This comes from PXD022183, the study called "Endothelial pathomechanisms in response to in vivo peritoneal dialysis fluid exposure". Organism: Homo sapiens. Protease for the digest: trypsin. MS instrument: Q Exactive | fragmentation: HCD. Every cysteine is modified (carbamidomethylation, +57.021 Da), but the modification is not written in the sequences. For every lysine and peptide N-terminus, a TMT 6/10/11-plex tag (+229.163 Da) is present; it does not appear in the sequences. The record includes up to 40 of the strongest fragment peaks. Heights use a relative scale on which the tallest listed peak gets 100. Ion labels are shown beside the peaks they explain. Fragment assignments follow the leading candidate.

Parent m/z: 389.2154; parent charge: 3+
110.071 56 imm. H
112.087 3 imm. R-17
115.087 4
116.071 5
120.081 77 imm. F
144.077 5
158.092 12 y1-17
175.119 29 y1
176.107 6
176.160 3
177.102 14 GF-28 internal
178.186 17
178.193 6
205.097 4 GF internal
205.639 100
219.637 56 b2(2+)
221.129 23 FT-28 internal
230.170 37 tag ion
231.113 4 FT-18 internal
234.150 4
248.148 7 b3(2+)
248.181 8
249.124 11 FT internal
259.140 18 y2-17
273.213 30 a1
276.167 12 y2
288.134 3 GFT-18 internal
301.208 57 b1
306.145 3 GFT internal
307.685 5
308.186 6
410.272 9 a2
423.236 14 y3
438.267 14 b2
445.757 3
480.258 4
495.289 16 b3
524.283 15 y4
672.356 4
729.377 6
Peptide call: AHGFTFTR
Confidence in the match: 99%
Other contenders: none
Modifications: only the fixed ones; Cleavages seen: 7 of 7; Protein match: Pyruvate dehydrogenase E1 component subunit alpha, somatic form, mitochondrial (PDHA1, P08559); Residues: 120-127; Order taken from the database: none